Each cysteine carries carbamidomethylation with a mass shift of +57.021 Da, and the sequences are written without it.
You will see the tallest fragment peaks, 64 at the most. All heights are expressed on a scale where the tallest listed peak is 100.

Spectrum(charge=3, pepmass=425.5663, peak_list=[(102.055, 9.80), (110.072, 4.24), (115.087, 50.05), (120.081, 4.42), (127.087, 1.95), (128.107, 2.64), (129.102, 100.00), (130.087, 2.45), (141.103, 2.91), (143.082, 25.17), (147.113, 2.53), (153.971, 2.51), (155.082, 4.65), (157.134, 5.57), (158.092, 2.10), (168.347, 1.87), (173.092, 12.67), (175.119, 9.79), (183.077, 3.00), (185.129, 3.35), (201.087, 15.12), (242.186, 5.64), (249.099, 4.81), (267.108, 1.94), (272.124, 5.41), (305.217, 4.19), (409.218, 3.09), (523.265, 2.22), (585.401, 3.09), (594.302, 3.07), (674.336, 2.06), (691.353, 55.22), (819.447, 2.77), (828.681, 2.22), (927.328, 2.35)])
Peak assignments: 175.119 is y1, 409.218 is y3, 523.265 is y4, 594.302 is y5, 691.353 is y6, 819.447 is y7, 143.082 is b2, 272.124 is b3, 158.092 is y1-NH3, 115.087 is a2, 157.134 is int AL-CO, 173.092 is int AE-CO, 183.077 is int AE-H2O, 185.129 is int AL, 201.087 is int AE, 242.186 is int LK, 102.055 is immonium E, 120.081 is immonium F
Potential peptides:
* AAEALKPANSFR (confident)
PTMs: none
Elemental formula: C56H91N17O17
Cleavages seen: 8 of 11
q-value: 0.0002
Protein match: 2-isopropylmalate synthase (leuA, Q0KCT8)
Position in protein: 84-95
Species: Cupriavidus necator
Residues whose order the peaks leave open: A4-L5, S10-F11

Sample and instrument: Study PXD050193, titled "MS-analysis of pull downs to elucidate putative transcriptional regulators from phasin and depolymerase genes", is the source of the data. The sample was taken from Cupriavidus necator H16. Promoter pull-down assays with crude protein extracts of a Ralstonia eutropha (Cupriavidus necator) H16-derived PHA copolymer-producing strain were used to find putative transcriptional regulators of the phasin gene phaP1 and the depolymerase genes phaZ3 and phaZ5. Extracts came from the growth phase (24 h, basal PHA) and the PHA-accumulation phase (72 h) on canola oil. Sample conditions: strain: Re2058/pCB113 (derived from H16); material: promoter pull-down eluate from crude protein extract; medium: mineral salts medium with canola oil and urea; treatment: promoter DNA pull-down. Cleavage enzyme: trypsin. Instrument = Q Exactive HF. Charge deconvolution was applied to those fragments whose charge was readable.